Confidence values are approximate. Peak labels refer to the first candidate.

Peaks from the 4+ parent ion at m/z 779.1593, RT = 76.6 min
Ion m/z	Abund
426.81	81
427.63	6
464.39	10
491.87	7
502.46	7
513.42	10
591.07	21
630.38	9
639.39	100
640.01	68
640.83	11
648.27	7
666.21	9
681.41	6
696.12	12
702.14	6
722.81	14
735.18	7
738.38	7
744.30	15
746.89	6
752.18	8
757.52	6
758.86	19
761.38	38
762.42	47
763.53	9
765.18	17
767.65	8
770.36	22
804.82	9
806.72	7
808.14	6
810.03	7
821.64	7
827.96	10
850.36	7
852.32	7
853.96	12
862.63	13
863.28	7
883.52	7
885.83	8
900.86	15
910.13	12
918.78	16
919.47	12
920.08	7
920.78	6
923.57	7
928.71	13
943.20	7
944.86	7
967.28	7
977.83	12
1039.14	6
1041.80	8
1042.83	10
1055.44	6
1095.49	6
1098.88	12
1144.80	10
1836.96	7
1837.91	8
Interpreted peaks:
491.87	y8 2+
513.42	y4
591.07	y10 2+ or y15 3+
639.39	y11 2+
696.12	y12 2+
827.96	y14 2+
862.63	b17 2+
910.13	b18-H2O 2+
977.83	y17 2+
1098.88	y19 2+
1144.80	b22 2+
1836.96	b18
1837.91	b18 iso1
Best hit: KDGSASGTTLLEALDC(+47.98)ILPPTRPTDKPLR, probability 90%
Precursor error: +0.2 ppm; Bond coverage: 8 of 28; Protein's organism: Mus musculus; Neutral mass: 3112.608 Da; Order taken from the database: K1-L10, L11-E12, A13-D15, C16-I17, P19-T21, P23-D25, K26-R29

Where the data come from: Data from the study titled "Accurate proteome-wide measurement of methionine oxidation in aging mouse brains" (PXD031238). Species: Mus musculus. The enzyme used for digestion was trypsin. The instrument in this experiment was Orbitrap Fusion Lumos; ions were fragmented by CID. MS2 resolution: low (0.5 m/z tolerance).